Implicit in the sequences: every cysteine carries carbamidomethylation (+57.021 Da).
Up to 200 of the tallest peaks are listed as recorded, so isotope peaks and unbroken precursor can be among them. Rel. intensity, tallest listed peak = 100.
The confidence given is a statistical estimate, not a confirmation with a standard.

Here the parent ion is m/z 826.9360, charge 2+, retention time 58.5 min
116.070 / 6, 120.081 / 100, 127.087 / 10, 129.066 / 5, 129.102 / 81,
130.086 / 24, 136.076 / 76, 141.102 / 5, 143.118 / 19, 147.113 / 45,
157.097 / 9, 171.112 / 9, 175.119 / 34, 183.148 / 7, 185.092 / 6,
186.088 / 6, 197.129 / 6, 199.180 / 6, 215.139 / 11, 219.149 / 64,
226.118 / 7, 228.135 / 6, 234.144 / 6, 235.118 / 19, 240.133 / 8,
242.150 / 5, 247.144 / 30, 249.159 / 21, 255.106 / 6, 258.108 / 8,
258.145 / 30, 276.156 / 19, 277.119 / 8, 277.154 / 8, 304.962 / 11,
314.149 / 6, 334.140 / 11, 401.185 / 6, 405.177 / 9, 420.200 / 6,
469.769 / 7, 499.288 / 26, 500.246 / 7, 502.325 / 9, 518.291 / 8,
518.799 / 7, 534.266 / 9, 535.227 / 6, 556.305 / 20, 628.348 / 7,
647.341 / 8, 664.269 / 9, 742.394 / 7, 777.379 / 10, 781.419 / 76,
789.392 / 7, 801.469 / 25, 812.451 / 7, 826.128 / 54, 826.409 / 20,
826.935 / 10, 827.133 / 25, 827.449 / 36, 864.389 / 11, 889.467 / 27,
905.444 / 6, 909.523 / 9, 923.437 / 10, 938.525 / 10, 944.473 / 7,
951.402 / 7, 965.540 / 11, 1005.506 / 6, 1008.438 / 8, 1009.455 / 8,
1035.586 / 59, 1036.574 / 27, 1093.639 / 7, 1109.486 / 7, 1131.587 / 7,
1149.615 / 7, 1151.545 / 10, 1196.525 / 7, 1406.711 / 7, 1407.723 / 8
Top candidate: VFEGANPHAIDLLEK
Certainty: 0.99
Mods: none; Formula: C75H117N19O23; Precursor error: +0.3 ppm; Bonds covered: 9 of 14; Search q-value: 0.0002; Stretches of unproven order: V1-F2, E3-A5, I10-D11
Assignments:
y1	147.113
y2	276.156
y4	502.325
y7	801.469
y8	938.525
y8++	469.769
y9	1035.586
y9++	518.291
y10	1149.615
y13	1406.711
b2	247.144
b9	923.437
b11	1151.545
y1-H2O	129.102
y1-NH3	130.086
y2-H2O	258.145
b9-H2O	905.444
a2	219.149
precursor++	826.935
int EGA	258.108
int FEG	334.140
int FEGA	405.177
int ANPH	420.200
int PHAID	534.266
immonium F	120.081
y13 iso1	1407.723

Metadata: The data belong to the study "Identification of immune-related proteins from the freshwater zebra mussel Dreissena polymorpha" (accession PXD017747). The sample material stems from Dreissena polymorpha. Proteolytic enzyme: trypsin. The instrument was Q Exactive HF.